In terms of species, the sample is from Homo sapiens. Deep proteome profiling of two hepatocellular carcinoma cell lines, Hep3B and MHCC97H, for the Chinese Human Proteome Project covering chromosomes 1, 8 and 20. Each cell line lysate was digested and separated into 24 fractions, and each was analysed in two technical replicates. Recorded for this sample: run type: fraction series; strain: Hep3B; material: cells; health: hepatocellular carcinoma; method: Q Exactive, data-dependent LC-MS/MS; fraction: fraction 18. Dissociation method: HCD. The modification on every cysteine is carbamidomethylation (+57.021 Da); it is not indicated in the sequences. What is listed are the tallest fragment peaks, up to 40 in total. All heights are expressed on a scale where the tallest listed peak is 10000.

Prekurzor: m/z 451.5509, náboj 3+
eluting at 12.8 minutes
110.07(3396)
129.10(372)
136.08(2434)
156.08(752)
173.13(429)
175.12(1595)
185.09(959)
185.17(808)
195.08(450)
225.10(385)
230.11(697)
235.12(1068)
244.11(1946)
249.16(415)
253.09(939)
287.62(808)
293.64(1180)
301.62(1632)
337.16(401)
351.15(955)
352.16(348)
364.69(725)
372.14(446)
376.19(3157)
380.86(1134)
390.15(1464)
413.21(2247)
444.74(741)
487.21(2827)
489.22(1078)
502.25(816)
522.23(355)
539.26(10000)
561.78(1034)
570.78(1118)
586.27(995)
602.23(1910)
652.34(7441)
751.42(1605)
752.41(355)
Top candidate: DPHN[+0.9840]HVLYSNR
Assignment confidence: 99%
Modified residues: deamidation on N4
Mass error: +2.9 ppm
Cleavages seen: 9 of 10
Protein: Stress-induced-phosphoprotein 1 (STIP1, P31948)
Measured neutral mass: 1351.631 Da
Peak identities:
y1	175.12
y3	376.19
y4	539.26
y5	652.34
y6	751.42
y7++	444.74
y8++	502.25
y9++	570.78
y9+++	380.86
y10+++	413.21
b5	602.23
b5++	301.62
b6++	351.15
y4-NH3	522.23
y9-H2O++	561.78
b2-H2O	195.08
a2	185.09
internal HN[+0.9840]-CO	225.10
internal PH	235.12
internal HN[+0.9840]	253.09
internal N[+0.9840]HV	352.16
internal HN[+0.9840]H	390.15
internal PHN[+0.9840]H	487.21
internal HN[+0.9840]HV	489.22
internal PHN[+0.9840]HV	586.27
imm. H	110.07
imm. Y	136.08